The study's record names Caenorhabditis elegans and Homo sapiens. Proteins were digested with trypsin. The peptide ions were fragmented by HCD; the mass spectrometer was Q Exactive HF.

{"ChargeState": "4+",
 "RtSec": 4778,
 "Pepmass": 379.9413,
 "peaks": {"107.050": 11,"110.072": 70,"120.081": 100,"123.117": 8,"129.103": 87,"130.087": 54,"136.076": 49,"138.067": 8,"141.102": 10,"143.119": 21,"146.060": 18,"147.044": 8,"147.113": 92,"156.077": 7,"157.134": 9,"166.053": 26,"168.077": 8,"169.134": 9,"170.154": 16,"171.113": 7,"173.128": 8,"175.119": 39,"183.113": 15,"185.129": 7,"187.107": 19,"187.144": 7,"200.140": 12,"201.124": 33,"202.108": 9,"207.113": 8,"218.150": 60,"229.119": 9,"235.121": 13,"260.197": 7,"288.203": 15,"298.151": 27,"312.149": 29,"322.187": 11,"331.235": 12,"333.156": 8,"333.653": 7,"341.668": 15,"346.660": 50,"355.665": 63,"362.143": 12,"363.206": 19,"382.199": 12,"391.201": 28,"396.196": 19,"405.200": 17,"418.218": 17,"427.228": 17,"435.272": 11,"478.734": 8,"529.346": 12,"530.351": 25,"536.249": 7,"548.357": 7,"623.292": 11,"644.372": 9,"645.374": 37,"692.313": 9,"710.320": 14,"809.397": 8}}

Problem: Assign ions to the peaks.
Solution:
| m/z | ion |
|---|---|
| 110.072 | immonium H |
| 120.081 | immonium F |
| 129.103 | y(1)-H2O |
| 130.087 | y(1)-NH3 |
| 147.113 | y(1) |
| 157.134 | internal-LA-CO |
| 185.129 | internal-LA |
| 187.107 | a(2) |
| 200.140 | y(2)-H2O |
| 201.124 | y(2)-NH3 |
| 218.150 | y(2) |
| 229.119 | internal-DL |
| 312.149 | b(5)^2 |
| 331.235 | y(3) |
| 346.660 | b(6)-H2O^2 |
| 355.665 | b(6)^2 |
| 396.196 | b(7)-H2O^2 |
| 405.200 | b(7)^2 |
| 478.734 | b(8)^2 |
| 536.249 | b(9)^2 |
| 623.292 | b(5) |
| 692.313 | b(6)-H2O |
| 710.320 | b(6) |
| 809.397 | b(7) |

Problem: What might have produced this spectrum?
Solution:
#1 DVRDHSVFDDLAK	99%

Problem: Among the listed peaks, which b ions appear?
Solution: b5, b6, b7, b8 and b9.